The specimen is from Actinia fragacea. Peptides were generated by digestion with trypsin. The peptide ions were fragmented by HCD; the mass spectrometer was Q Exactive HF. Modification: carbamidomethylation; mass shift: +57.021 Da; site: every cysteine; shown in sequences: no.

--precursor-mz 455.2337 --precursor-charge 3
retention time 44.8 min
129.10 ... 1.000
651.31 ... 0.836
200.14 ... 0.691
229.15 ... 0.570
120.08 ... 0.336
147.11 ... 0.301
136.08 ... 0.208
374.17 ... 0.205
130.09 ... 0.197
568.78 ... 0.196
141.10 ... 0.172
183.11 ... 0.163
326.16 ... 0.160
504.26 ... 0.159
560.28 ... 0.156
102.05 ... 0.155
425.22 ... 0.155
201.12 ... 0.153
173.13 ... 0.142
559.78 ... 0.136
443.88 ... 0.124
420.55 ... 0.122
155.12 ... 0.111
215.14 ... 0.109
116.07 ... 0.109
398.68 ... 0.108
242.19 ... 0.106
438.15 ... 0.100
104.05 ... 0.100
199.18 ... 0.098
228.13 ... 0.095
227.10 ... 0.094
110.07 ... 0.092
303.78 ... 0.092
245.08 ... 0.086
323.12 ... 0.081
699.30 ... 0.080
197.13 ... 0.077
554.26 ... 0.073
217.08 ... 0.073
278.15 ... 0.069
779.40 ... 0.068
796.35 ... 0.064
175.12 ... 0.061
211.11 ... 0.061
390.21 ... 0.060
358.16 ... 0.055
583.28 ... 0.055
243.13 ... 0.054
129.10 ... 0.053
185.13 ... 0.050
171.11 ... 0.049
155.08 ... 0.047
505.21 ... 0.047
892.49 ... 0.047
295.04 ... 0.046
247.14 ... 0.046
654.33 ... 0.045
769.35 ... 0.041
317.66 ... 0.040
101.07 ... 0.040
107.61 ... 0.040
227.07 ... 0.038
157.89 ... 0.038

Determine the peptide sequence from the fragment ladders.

The precursor at m/z 455.2337, charge 3+, has a neutral mass of 1362.679 Da.

y ions, from the C-terminus, starting at water plus a proton (19.018):
y1 147.11: +128.09 = K
y2 278.15: +131.04 = M
y3 425.22: +147.07 = F
y4 554.26: +129.04 = E
y5 651.31: +97.05 = P
y6 779.40: +128.09 = K
y7 892.49: +113.09 = L/I
Last y ion to whole peptide (MH+): 471.20 = a gap, not read here

What the steps support is [471.20]LKPEFMK; they leave the rest open. I and L are not distinguished.

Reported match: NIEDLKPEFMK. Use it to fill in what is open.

NIED weighs 471.197, for the gap of 471.20.
Whole peptide: calculated 1362.685 Da, measured 1362.679.

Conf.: high, 99%
Fragment annotation:
102.05,imm. E
104.05,imm. M
120.08,imm. F
129.10,y1-H2O
130.09,y1-NH3
147.11,y1
200.14,a2
211.11,b2-NH3
215.14,internal-IE-CO
217.08,internal-ED-CO
227.07,internal-ED-H2O
227.10,internal-PE
228.13,b2
242.19,internal-LK
243.13,internal-IE
245.08,internal-ED
278.15,y2
326.16,y5^2
358.16,internal-IED
374.17,internal-PEF
390.21,y6^2
425.22,y3
504.26,y8^2
505.21,internal-PEFM
554.26,y4
559.78,y9-H2O^2
560.28,y9-H2O^2 13C
568.78,y9^2
651.31,y5
779.40,y6
892.49,y7